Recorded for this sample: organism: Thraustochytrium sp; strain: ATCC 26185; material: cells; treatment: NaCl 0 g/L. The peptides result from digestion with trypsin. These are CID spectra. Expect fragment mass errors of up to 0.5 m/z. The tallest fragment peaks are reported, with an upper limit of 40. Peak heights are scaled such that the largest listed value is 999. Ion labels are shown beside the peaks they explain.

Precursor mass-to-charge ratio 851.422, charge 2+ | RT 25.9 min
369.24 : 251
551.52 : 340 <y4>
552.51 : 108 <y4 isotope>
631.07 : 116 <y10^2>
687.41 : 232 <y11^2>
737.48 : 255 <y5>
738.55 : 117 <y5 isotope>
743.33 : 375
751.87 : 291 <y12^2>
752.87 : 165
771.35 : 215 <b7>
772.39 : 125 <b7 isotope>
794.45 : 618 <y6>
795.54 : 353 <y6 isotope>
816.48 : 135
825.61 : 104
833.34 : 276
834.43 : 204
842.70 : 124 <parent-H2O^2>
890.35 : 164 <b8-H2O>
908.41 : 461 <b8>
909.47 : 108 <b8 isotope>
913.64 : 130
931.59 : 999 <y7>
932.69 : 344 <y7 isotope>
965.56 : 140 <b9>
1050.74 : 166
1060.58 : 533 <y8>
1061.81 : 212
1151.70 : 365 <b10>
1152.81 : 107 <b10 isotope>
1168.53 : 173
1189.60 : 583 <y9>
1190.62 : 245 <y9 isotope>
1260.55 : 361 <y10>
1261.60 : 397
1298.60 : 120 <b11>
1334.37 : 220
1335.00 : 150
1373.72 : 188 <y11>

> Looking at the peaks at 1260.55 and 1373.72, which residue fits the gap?
A gap of 113.17 fits leucine or isoleucine (L/I), residue mass 113.08.

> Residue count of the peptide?
It contains 14 residues.

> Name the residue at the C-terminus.
Residue: arginine (R).

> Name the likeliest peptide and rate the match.
AKELAEEHGWFQTR
How sure: near certain